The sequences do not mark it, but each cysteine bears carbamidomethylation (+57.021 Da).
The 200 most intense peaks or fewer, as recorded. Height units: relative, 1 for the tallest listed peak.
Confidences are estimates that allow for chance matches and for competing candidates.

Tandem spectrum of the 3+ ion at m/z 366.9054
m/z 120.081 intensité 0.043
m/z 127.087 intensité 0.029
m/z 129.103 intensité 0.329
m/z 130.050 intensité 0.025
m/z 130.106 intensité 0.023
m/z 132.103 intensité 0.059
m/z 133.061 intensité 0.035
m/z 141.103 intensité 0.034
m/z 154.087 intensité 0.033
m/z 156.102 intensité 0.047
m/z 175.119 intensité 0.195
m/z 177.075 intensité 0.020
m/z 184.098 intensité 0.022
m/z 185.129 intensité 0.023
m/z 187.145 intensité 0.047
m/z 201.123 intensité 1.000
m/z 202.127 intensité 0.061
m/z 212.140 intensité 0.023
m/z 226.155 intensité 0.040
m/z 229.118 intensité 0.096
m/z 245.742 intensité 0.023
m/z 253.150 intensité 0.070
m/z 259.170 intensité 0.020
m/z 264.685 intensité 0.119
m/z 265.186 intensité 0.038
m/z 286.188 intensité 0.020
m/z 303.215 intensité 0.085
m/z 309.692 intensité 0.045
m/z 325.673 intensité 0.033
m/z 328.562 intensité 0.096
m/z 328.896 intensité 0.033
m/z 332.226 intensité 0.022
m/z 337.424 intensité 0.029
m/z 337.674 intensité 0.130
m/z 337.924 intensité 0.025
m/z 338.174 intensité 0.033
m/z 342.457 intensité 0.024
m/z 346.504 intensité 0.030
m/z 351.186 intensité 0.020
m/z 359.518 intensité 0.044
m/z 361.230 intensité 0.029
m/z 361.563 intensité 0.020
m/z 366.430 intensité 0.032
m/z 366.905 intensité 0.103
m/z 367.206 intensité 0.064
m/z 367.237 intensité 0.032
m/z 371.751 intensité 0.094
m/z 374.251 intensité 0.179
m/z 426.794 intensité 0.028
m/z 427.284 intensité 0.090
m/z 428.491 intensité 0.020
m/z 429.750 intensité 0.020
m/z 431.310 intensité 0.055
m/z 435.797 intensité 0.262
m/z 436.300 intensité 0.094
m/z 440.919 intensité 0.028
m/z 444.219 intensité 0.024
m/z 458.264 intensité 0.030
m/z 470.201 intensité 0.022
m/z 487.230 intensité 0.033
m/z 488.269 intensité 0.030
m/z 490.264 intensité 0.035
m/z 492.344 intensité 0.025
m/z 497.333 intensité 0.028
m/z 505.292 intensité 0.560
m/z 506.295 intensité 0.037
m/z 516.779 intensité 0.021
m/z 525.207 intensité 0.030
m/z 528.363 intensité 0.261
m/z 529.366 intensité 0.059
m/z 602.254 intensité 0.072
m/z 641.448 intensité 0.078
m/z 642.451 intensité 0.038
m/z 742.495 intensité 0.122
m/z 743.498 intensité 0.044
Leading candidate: DIKTLPKKR
P(correct): 0.99
Chemical formula: C49H91N15O13; Matched intensity: 56%; Backbone bonds with an ion: 8 of 8; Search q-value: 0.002; Precursor neutral mass: 1097.694 Da; Residues the ladder does not order: none
What each peak is: y1 at 175.119, a2 at 201.123, a2 M+1 at 202.127, internal PK at 226.155, b2 at 229.118, y4++ at 264.685, y4++ M+1 at 265.186, y2-NH3 at 286.188, y2 at 303.215, y8+++ at 328.562, y8+++ M+1 at 328.896, prec-NH3+++ at 361.230, prec-NH3+++ M+1 at 361.563, prec+++ at 366.905, prec+++ M+1 at 367.237, y6++ at 371.751, y7-H2O++ at 426.794, y7-NH3++ at 427.284, y3 at 431.310, y7++ at 435.797, y7++ M+1 at 436.300, b4 at 458.264, y8++ at 492.344, y4 at 528.363, y4 M+1 at 529.366, y5 at 641.448, y5 M+1 at 642.451, y6 at 742.495, y6 M+1 at 743.498

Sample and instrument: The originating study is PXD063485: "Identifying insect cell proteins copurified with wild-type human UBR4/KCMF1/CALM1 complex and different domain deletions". This sample is of Trichoplusia ni origin. The sample: strain: High Five cells; material: purified recombinant human UBR4/KCMF1/CALM1 complex with copurified insect proteins; extract: HisTrap affinity and size-exclusion purification. The sample was digested using Asp-N. The measurements used Orbitrap Exploris 480 as the mass spectrometer and HCD for fragmentation.